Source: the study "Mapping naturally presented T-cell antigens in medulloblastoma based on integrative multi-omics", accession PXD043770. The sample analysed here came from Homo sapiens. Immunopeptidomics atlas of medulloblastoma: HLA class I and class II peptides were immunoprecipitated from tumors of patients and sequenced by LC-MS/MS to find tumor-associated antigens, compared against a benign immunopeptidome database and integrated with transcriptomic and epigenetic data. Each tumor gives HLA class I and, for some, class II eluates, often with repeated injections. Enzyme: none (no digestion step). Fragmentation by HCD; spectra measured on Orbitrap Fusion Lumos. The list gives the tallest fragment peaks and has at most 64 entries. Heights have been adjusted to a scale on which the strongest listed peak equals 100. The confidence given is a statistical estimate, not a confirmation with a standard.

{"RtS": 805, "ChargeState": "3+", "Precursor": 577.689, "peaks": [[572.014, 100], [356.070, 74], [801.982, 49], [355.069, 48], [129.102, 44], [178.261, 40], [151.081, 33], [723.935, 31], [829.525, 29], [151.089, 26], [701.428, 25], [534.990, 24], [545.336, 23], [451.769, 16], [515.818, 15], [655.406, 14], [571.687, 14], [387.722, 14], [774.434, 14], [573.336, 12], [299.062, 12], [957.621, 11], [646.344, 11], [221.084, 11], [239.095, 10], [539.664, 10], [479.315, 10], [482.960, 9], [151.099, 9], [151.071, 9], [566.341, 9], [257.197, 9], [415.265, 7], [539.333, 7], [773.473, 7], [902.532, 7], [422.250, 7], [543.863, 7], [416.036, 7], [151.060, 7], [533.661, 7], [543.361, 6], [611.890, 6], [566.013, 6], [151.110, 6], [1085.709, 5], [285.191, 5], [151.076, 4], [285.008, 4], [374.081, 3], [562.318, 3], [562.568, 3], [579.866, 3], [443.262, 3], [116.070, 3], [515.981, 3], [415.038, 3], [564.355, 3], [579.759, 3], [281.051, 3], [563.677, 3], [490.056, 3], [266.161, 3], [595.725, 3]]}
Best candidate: KGVHSHKKKKIRTSP - near certain
Mods: none
Elemental formula: C76H135N27O19
Intensity explained: 52%
Protein match: Large ribosomal subunit protein uL23 (RPL23A, P62750)
Location: 30-44
Fragment assignments: 116.070: y1 | 573.336: y5 | 701.428: y6 | 829.525: y7 | 415.265: y7 2+ | 957.621: y8 | 479.315: y8 2+ | 1085.709: y9 | 543.361: y9 2+ | 611.890: y10 2+ | 655.406: y11 2+ | 723.935: y12 2+ | 482.960: y12 3+ | 773.473: y13 2+ | 515.981: y13 3+ | 801.982: y14 2+ | 534.990: y14 3+ | 285.191: b3 | 422.250: b4 | 646.344: b6 | 774.434: b7 | 387.722: b7 2+ | 902.532: b8 | 451.769: b8 2+ | 515.818: b9 2+ | 579.866: b10 2+ | 257.197: a3 | 571.687: precursor-H2O 3+ | 572.014: precursor-NH3 3+ | 266.161: internal HK | 543.863: y9 2+ isotope